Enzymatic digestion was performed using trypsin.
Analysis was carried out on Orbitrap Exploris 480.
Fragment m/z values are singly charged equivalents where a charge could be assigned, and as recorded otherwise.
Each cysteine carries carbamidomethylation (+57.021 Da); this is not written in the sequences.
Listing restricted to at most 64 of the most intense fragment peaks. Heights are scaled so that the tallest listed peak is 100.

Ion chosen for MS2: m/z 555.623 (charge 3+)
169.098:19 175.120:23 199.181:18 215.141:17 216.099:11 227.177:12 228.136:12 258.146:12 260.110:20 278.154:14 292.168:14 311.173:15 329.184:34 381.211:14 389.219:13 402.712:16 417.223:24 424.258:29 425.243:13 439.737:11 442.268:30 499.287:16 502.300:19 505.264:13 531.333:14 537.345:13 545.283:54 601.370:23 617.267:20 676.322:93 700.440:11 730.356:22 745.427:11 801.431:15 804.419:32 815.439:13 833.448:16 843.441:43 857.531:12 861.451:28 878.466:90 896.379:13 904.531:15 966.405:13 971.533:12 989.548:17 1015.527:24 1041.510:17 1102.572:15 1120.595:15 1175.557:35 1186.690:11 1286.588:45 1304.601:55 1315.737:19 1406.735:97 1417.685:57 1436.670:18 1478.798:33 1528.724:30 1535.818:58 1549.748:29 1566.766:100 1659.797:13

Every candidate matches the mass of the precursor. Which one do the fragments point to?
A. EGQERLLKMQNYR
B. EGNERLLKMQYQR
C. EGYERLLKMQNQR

C, which is EGYERLLKMQNQR. Count the b and y ions that match: 3 for A, 3 for B and 13 for C.

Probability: 0.99
Peaks accounted for: y1 = 175.12, y6^2+ = 402.71, y3 = 417.22, y4 = 545.28, b5-H2O = 617.27, y5 = 676.32, b6-H2O = 730.36, y6 = 804.42, b7-H2O = 843.44, b7 = 861.45, b8-H2O = 971.53, b8 = 989.55, b9-H2O = 1102.57, b9 = 1120.60, y9 = 1186.69, y10 = 1315.74, y11 = 1478.80, y12 = 1535.82